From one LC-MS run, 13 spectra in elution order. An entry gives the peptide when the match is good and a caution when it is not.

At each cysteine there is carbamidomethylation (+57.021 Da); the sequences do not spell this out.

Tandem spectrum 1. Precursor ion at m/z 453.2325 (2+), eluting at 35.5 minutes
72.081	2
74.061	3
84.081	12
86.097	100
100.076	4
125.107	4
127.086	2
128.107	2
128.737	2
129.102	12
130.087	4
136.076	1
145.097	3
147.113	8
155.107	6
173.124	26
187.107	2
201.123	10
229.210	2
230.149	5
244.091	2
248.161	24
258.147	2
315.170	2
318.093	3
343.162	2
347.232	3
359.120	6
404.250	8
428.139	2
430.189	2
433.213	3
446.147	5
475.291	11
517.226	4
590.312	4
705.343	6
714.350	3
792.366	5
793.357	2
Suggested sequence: LSDDAGVTK (confident, 99%)
Modifications: none | Measured neutral mass: 904.450 Da
Fragment annotation: V immonium 72.08; T immonium 74.06; K-NH3 immonium 84.08; L/I immonium 86.10; y1-H2O 129.10; y1-NH3 130.09; y1 147.11; b2 201.12; y2-H2O 230.15; int. DAG 244.09; y2 248.16; int. GVT 258.15; int. SDD 318.09; int. DAGV 343.16; y3 347.23; int. DDAG 359.12; y4 404.25; y5 475.29; y6 590.31; y7 705.34; y8 792.37

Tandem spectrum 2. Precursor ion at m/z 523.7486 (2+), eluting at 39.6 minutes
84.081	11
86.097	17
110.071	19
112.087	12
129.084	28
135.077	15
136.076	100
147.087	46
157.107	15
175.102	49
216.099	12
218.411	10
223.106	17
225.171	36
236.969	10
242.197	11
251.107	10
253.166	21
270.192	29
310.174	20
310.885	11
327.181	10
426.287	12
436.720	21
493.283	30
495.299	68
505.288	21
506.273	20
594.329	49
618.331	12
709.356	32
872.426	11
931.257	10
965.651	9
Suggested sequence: SSYDGSFKR (fairly confident, 90%)
Modifications: none | Measured neutral mass: 1045.483 Da
Fragment annotation: K-NH3 immonium 84.08; R-NH3 immonium 112.09; Y immonium 136.08; y1-H2O 157.11; y7++ 436.72; y5 594.33; y6 709.36; y7 872.43

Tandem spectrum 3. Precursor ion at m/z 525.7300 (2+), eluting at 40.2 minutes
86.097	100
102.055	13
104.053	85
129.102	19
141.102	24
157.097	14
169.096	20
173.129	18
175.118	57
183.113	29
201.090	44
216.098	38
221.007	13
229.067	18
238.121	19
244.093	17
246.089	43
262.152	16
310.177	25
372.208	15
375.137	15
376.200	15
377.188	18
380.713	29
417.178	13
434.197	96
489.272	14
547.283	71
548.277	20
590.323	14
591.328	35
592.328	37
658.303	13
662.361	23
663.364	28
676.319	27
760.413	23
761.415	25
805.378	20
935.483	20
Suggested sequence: MNEELGSDR (confident, 99%)
Modifications: none | Measured neutral mass: 1049.445 Da
Fragment annotation: L/I immonium 86.10; E immonium 102.06; M immonium 104.05; y1 175.12; int. NE-CO 216.10; b2-NH3 229.07; int. NE 244.09; b2 246.09; b3 375.14; y4-NH3 417.18; y4 434.20; y5 547.28; y6-H2O 658.30; y6 676.32; y7 805.38

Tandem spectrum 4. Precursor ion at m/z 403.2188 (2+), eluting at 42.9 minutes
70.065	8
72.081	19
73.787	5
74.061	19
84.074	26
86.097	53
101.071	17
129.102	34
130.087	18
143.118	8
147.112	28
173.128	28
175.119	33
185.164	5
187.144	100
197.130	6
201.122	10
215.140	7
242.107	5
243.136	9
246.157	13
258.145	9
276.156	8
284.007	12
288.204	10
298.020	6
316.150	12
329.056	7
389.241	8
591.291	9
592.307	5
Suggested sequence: TLSDLEK (fairly confident, 90%)
Modifications: none | Measured neutral mass: 804.423 Da
Fragment annotation: a1 74.06; L/I immonium 86.10; y1-H2O 129.10; y1-NH3 130.09; y1 147.11; int. LS-CO 173.13; a2 187.14; b2-H2O 197.13; int. LS 201.12; b2 215.14; int. LE 243.14; y2-H2O 258.15; y2 276.16; int. LSD 316.15; y3 389.24; y5 591.29

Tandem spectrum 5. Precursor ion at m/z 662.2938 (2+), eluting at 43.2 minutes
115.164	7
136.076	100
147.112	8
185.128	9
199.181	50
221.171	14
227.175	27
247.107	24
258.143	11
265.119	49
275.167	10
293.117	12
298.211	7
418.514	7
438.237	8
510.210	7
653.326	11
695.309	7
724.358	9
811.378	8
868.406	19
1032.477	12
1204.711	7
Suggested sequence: EYYGSASQYQK (confident, 99%)
Modifications: none | Measured neutral mass: 1322.573 Da
Fragment annotation: Y immonium 136.08; y1 147.11; y2-NH3 258.14; a2 265.12; y2 275.17; b2 293.12; y3 438.24; y5 653.33; y6 724.36; y7 811.38; y8 868.41

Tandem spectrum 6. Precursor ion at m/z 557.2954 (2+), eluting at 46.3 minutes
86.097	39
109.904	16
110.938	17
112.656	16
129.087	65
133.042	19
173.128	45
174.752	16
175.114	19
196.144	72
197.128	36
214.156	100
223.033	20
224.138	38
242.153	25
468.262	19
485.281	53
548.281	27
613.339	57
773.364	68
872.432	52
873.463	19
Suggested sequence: QIVCGAPNVR (fairly confident, 90%)
Modifications: only the fixed ones | Measured neutral mass: 1112.576 Da
Fragment annotation: L/I immonium 86.10; C(cam) immonium 133.04; a2 214.16; b2-H2O 224.14; b2 242.15; y4-NH3 468.26; y4 485.28; precursor-H2O++ 548.28; y6 613.34; y7 773.36; y8 872.43

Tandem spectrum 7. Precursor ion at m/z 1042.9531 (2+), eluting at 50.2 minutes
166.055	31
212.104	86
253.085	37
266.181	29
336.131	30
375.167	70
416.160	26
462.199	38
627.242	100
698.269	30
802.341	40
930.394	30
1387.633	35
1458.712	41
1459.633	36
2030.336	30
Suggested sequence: ESHPHDVQITNEAPNYSM[Oxidation] (fairly confident, 90%)
Modifications: oxidation on M18 | Measured neutral mass: 2083.892 Da
Fragment annotation: y1 166.06; int. PN 212.10; y2 253.09; b3-H2O 336.13; int. PNY 375.17; int. PNYS 462.20; y5 627.24; y6 698.27; b7 802.34; b8 930.39; b12 1387.63

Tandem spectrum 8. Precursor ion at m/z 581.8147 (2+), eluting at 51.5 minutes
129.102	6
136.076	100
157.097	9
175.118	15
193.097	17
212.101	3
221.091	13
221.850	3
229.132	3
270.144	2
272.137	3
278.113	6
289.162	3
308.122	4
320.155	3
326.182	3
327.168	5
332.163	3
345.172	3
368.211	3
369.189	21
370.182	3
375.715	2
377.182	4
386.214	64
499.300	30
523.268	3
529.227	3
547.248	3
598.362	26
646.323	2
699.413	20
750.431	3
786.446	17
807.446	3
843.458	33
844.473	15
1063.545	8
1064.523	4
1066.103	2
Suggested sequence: VGYGSTVIPNR (confident, 99%)
Modifications: none | Measured neutral mass: 1161.615 Da
Fragment annotation: a2 129.10; Y immonium 136.08; b2 157.10; y1 175.12; int. GY-CO 193.10; int. PN 212.10; int. GY 221.09; y2-NH3 272.14; int. GYG 278.11; y2 289.16; int. YGS 308.12; b3 320.16; y3-NH3 369.19; b4 377.18; y3 386.21; y4 499.30; y10-H2O++ 523.27; b6-H2O 547.25; y5 598.36; b7-H2O 646.32; y6 699.41; y7 786.45; y8 843.46; y10 1063.55

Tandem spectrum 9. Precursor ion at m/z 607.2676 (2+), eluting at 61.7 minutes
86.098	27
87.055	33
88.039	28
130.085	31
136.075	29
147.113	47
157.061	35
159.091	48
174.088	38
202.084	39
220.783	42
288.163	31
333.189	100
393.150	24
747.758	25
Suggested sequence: NSTNDYWWK (fairly confident, 90%)
Modifications: none | Measured neutral mass: 1212.521 Da
Fragment annotation: a1 87.06; D immonium 88.04; y1-NH3 130.09; Y immonium 136.08; y1 147.11; W immonium 159.09; a2 174.09; b2 202.08; y2 333.19

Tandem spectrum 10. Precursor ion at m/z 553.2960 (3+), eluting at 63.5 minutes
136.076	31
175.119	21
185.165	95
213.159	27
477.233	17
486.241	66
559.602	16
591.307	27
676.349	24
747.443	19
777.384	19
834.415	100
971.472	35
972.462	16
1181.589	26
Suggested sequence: IVYTPLHGTGEMLAR (confident, 99%)
Modifications: none | Measured neutral mass: 1656.866 Da
Fragment annotation: Y immonium 136.08; y1 175.12; a2 185.17; b2 213.16; y9-H2O++ 477.23; y9++ 486.24; y11++ 591.31; y6 676.35; y7 777.38; y8 834.42; y9 971.47

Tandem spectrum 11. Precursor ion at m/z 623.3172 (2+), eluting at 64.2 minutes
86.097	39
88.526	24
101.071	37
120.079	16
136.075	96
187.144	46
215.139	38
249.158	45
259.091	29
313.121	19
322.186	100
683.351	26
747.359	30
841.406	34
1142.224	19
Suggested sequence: LYQAYVADFR (tentative, 60%); anything else (tentative, 40%)
Measured neutral mass: 1244.620 Da
Fragment annotation: L/I immonium 86.10; Q immonium 101.07; F immonium 120.08; Y immonium 136.08; a2 249.16; y2 322.19; y7 841.41

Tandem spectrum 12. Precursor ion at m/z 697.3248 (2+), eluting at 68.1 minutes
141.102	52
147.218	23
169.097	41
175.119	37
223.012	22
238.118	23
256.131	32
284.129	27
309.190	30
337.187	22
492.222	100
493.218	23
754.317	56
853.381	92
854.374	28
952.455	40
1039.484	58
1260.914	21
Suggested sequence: ADPASVVFDGMER (confident, 99%)
Modifications: none | Measured neutral mass: 1392.635 Da
Fragment annotation: int. PA-CO 141.10; int. PA 169.10; y1 175.12; a3 256.13; y4 492.22; y6 754.32; y7 853.38; y8 952.46; y9 1039.48

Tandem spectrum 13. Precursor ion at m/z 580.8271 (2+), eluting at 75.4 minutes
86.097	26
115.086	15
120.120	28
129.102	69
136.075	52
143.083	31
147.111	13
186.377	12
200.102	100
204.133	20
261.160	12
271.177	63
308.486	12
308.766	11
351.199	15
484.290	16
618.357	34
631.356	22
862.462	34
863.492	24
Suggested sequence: AAGVPFGPLFGK (confident, 99%)
Modifications: none | Measured neutral mass: 1159.640 Da
Fragment annotation: L/I immonium 86.10; a2 115.09; y1-H2O 129.10; b2 143.08; y1 147.11; b3 200.10; y2 204.13; int. LF 261.16; y3 351.20; y6 618.36; y8 862.46

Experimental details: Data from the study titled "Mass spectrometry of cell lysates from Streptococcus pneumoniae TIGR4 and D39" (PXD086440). Species in the dataset: Streptococcus pneumoniae TIGR4 and Streptococcus pneumoniae D39. Cleaved with trypsin. Acquisition instrument: Q Exactive HF.